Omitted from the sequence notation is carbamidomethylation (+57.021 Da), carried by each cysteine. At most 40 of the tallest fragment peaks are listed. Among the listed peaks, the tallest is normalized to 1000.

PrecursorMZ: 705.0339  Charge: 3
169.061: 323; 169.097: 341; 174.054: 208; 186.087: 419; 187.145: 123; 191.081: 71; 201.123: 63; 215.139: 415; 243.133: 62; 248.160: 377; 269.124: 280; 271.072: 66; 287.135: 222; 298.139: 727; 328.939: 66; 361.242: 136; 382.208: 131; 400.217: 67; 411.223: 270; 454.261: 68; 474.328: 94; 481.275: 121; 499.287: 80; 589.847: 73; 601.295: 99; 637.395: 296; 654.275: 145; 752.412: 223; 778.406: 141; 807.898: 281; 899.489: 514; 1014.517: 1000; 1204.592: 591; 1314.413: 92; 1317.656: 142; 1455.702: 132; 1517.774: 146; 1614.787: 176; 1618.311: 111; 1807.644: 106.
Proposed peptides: {"GQTLVPAELW[Trp->Kynurenin]DFDYLITK": 0.90}
Modified residues: oxidation to kynurenine on W10
Molecular formula: C99H149N21O30
Matched intensity: 87%
Cleavages seen: 14 of 17
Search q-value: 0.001
Protein match: glutamate--tRNA ligase (SMACR_05130, A0A8S8ZMM9)
Position in protein: 528-545
Marked peaks:
169.06	b2-NH3
169.10	PA internal
186.09	b2
187.15	TL-CO internal
215.14	TL internal
243.13	EL internal
248.16	y2
269.12	b3-H2O
287.14	b3
298.14	PAE internal
361.24	y3
382.21	b4-H2O
400.22	b4
411.22	PAEL internal
474.33	y4
481.28	b5-H2O
499.29	b5
601.30	PAELW[Trp->Kynurenin] internal
637.40	y5
752.41	y6
778.41	b8-H2O
807.90	y13 2+
899.49	y7
1014.52	y8
1204.59	y9
1317.66	y10
1517.77	y12
1614.79	y13

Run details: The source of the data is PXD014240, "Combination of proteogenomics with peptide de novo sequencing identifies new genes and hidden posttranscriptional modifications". Source organism: Sordaria macrospora. The sample: strain: R19027 (wild type); genotype: wild type; genome: PRJNA391581; material: mycelium; time: 7 days; medium: BMM liquid medium; method: trypsin digestion, pH 8. The peptides come from proteins digested with trypsin.